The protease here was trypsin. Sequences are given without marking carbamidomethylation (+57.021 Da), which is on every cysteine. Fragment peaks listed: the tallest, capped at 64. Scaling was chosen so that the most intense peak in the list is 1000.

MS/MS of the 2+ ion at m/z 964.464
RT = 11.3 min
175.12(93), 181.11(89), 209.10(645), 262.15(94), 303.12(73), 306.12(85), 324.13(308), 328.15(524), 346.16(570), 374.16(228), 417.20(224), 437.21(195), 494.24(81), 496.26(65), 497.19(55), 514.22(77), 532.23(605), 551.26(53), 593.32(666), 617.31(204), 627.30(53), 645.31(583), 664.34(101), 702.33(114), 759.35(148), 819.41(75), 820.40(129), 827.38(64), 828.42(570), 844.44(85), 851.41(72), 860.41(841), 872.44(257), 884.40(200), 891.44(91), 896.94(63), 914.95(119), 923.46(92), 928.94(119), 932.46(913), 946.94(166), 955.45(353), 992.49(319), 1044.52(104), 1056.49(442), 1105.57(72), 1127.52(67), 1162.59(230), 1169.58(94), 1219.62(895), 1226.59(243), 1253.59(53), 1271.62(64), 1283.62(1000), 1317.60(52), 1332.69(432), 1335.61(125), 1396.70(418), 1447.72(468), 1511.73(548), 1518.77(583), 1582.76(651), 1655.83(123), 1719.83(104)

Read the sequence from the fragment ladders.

Precursor m/z 964.464, charge 2+, neutral mass 1926.913 Da.

For the y series, read from the C-terminus and start from water plus a proton (19.018):
y1 175.12: +156.10 = R
y2 262.15: +87.03 = S
y4 496.26: +234.11 = a gap (could be A + Y, or F + S, or H + P, in either order)
y5 593.32: +97.06 = P
y7 827.38: +234.06 = a gap (could be M(+15.99) + S, in either order)
y8 884.40: +57.02 = G
y9 955.45: +71.05 = A
y10 1056.49: +101.04 = T
y11 1169.58: +113.09 = L/I
y12 1226.59: +57.01 = G
y13 1283.62: +57.03 = G
y14 1396.70: +113.08 = L/I
y15 1511.73: +115.03 = D
y16 1582.76: +71.03 = A
y17 1719.83: +137.07 = H
What is left from the last y ion to MH+: 208.09 = a gap (could be A + H, in either order)

For the b series, read from the N-terminus and start from a proton (1.007):
b2 209.10: +208.09 = a gap (could be A + H, in either order)
b3 346.16: +137.06 = H
b4 417.20: +71.04 = A
b5 532.23: +115.03 = D
b6 645.31: +113.08 = L/I
b7 702.33: +57.02 = G
b8 759.35: +57.02 = G
b9 872.44: +113.09 = L/I
b11 1044.52: +172.08 = a gap (could be A + T, in either order)
b? 1335.61: +291.09 = a gap (could be C(+57.02) + M, in either order)

These singly charged ions give only part of the sequence: (208.09 Da)HADLGGLTAG(234.06 Da)P(234.11 Da)SR. L is written for L/I.

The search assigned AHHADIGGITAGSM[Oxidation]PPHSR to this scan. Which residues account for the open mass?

AH accounts for the 208.09 gap (calc. 208.096).
SM[Oxidation] accounts for the 234.06 gap (calc. 234.067).
PH accounts for the 234.11 gap (calc. 234.112).
Total: 1926.912 Da calculated, 1926.913 Da from the precursor.

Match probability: 99%
Annotation:
y1	175.12
a2	181.11
b2	209.10
y2	262.15
int(HAD)	324.13
b3-H2O	328.15
b3	346.16
b4	417.20
int(HADI)	437.21
y4	496.26
b5-H2O	514.22
b5	532.23
y5	593.32
a6	617.31
b6-H2O	627.30
b6	645.31
b7	702.33
b8	759.35
y8-CH4SO	820.40
y7	827.38
y17-CH4SO(2+)	828.42
a9	844.44
y17-H2O(2+)	851.41
y17(2+)	860.41
b9	872.44
y8	884.40
y9-CH4SO	891.44
y18-CH4SO(2+)	896.94
y18(2+)	928.94
parent-CH4SO(2+)	932.46
y9	955.45
y10-CH4SO	992.49
b11	1044.52
y10	1056.49
y11-CH4SO	1105.57
y11	1169.58
y13-CH4SO	1219.62
y12	1226.59
y13	1283.62
b14-H2O	1317.60
y14-CH4SO	1332.69
b14	1335.61
y14	1396.70
y15-CH4SO	1447.72
y15	1511.73
y16-CH4SO	1518.77
y16	1582.76
y17-CH4SO	1655.83
y17	1719.83